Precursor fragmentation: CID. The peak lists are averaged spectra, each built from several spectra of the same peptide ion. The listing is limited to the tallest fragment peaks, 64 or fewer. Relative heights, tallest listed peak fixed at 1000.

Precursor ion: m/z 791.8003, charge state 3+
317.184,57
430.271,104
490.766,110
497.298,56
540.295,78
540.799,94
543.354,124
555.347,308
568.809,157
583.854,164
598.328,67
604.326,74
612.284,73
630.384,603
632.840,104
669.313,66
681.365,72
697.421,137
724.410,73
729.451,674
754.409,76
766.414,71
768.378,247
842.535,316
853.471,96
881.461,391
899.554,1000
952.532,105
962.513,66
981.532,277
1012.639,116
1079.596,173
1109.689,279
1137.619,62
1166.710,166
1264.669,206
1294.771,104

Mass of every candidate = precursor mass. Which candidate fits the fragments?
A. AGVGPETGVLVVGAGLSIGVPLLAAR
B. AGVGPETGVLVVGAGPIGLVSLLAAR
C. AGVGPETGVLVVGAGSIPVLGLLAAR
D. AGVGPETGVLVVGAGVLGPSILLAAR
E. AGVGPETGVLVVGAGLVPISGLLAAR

It is B, AGVGPETGVLVVGAGPIGLVSLLAAR.

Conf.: very strong
Ion assignments: y9 (899.554), y7 (729.451), y6 (630.384), b10 (881.461), y8 (842.535), y11²⁺ (555.347), y11 (1109.689), b9 (768.378), b15 (1264.669), b12 (1079.596), y12 (1166.710), y12²⁺ (583.854), y15²⁺ (697.421), y5 (543.354), y10 (1012.639), y14 (1294.771), y4 (430.271), a10 (853.471), b7 (612.284), b11-H2O (962.513), b8 (669.313)